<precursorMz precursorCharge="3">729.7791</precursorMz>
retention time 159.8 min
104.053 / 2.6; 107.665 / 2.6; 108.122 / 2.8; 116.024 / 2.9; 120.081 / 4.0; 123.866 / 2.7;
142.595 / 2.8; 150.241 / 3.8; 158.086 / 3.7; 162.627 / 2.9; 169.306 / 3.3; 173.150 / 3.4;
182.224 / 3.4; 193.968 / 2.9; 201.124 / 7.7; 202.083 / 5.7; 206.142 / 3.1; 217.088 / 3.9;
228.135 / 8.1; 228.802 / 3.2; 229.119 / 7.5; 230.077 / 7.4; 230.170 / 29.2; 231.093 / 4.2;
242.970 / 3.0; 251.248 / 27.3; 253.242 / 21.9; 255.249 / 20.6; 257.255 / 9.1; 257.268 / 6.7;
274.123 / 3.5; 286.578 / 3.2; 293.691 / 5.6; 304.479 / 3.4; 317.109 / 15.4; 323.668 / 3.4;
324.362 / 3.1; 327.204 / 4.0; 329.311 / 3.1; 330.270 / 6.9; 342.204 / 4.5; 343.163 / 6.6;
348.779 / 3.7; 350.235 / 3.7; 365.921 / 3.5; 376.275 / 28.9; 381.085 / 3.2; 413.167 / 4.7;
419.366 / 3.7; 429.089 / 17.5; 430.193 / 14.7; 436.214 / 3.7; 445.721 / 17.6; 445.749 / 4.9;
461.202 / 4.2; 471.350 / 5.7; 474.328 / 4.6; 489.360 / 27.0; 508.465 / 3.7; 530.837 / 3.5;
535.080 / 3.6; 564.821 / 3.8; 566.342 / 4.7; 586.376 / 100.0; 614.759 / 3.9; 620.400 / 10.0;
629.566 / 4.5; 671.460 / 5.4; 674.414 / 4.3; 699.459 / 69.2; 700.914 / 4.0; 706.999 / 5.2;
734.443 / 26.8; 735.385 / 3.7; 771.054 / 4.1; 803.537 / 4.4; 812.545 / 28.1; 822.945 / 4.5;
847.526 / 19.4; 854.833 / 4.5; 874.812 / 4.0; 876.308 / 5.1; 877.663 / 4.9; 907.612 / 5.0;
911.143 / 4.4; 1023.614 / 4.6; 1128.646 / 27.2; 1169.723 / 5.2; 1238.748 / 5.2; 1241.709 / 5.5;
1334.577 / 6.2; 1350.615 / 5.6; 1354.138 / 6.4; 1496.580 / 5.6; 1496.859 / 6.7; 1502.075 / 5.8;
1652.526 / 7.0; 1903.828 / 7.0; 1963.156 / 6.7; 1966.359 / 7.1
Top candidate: K[+229.1629]LDILSNDLVINMIK[+229.1629] [0.80]; else K[+229.1629]LDILSNDLVINMLK[+229.1629] [0.15]
These differ only by I and L, which have the same mass.
Neutral mass: 2186.315 Da
Fragment matches for the first candidate: 376.28 -> y1; 489.36 -> y2; 620.40 -> y3; 734.44 -> y4; 847.53 -> y5; 471.35 -> b2; 586.38 -> b3; 293.69 -> b3++; 699.46 -> b4; 350.24 -> b4++; 812.55 -> b5; 1128.65 -> b8; 564.82 -> b8++; 330.27 -> a1; 671.46 -> a4; 201.12 -> int LS; 202.08 -> int SN; 228.14 -> int IN; 229.12 -> int LD; 230.08 -> int ND; 317.11 -> int SND; 327.20 -> int VIN; 342.20 -> int LDI; 343.16 -> int NDL; 430.19 -> int LSND; 104.05 -> immonium M; 230.17 -> cleaved tag

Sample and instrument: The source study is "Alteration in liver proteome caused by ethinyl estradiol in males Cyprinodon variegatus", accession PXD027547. Species of origin: Cyprinodon variegatus. The sample: run type: fraction series; material: liver; sex: male; TMT mix: 5 ethinyl estradiol 100 ng/L pools and 5 solvent control (DMSO) pools; time: 7 days exposure. Proteins were proteolysed with trypsin. The instrument in this experiment was LTQ Orbitrap Elite.